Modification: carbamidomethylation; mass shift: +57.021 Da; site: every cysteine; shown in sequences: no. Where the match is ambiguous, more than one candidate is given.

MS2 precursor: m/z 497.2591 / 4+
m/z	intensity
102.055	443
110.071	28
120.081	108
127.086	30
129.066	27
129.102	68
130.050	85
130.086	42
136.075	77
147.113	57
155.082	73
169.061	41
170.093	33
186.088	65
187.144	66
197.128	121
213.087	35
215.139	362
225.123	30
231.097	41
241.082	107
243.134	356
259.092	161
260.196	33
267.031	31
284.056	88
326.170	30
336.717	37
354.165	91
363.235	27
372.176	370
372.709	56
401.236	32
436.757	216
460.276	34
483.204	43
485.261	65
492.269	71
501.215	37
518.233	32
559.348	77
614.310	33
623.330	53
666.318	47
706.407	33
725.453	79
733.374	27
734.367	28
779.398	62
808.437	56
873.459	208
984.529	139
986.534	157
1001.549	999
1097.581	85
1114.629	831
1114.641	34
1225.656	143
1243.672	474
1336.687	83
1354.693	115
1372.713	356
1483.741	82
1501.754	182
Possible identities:
- IEELEEELEAERAARAK	0.50
- IEELEEEIEAERAARAK	0.50
Leucine and isoleucine cannot be told apart here.
Neutral mass: 1985.007 Da
Fragment matches for the leading candidate:
102.055	443	immonium E
110.071	28	n/a
120.081	108	n/a
127.086	30	n/a
129.066	27	n/a
129.102	68	y1-H2O
130.050	85	n/a
130.086	42	y1-NH3
136.075	77	n/a
147.113	57	y1
155.082	73	n/a
169.061	41	n/a
170.093	33	n/a
186.088	65	n/a
187.144	66	n/a
197.128	121	n/a
213.087	35	n/a
215.139	362	a2
225.123	30	b2-H2O
231.097	41	internal EE-CO
241.082	107	internal EE-H2O
243.134	356	b2
259.092	161	internal EE
260.196	33	n/a
267.031	31	n/a
284.056	88	n/a
326.170	30	n/a
336.717	37	y6++
354.165	91	b3-H2O
363.235	27	n/a
372.176	370	b3
372.709	56	n/a
401.236	32	y7++
436.757	216	y8++
460.276	34	n/a
483.204	43	n/a
485.261	65	b4
492.269	71	y9-H2O++
501.215	37	internal EELE
518.233	32	n/a
559.348	77	n/a
614.310	33	n/a
623.330	53	n/a
666.318	47	n/a
706.407	33	n/a
725.453	79	n/a
733.374	27	n/a
734.367	28	n/a
779.398	62	n/a
808.437	56	n/a
873.459	208	n/a
984.529	139	y9-NH3
986.534	157	n/a
1001.549	999	y9
1097.581	85	n/a
1114.629	831	y10
1114.641	34	n/a
1225.656	143	y11-H2O
1243.672	474	y11
1336.687	83	n/a
1354.693	115	y12-H2O
1372.713	356	y12
1483.741	82	y13-H2O
1501.754	182	y13

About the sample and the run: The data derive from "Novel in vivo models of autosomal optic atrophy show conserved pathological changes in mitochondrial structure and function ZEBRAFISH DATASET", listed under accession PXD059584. Sample: Danio rerio. Experimental condition: material: larval heads. Proteolysis: trypsin. Measurements were performed with Q Exactive as the instrument. Note that fragments of known charge are reported as if singly charged.